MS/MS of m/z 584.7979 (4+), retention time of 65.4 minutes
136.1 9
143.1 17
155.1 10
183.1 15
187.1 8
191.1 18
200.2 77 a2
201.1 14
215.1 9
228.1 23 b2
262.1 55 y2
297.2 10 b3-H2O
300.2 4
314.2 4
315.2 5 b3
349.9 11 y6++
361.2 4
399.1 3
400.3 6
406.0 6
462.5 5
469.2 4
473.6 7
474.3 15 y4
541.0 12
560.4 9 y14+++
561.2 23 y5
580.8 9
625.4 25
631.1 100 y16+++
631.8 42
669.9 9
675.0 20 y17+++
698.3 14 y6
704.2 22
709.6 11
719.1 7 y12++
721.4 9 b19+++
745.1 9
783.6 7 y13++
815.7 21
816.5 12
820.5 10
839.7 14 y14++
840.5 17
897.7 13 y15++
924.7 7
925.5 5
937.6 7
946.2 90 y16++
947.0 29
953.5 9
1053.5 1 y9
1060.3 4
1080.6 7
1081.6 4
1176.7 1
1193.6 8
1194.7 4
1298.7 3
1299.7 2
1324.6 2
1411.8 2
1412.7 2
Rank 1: NLSMPDLENRLIELHSPDSR
Chance of being right: 98%
Not ruled out: -
Modified residues: none | Calculated monoisotopic mass: 2335.1590 Da | Precursor mass error: +1.5 ppm | Share of listed intensity explained: 54% | Precursor neutral mass: 2335.162 Da | Residues whose order the peaks leave open: N1-L2, N9-L11, I12-L14, P17-D18

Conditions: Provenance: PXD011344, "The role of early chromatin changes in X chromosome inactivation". The sample originates from Mus musculus. The peptides come from proteins digested with trypsin. MS instrument: Orbitrap Fusion | fragmentation: HCD. MS2 resolution: low (0.5 m/z tolerance).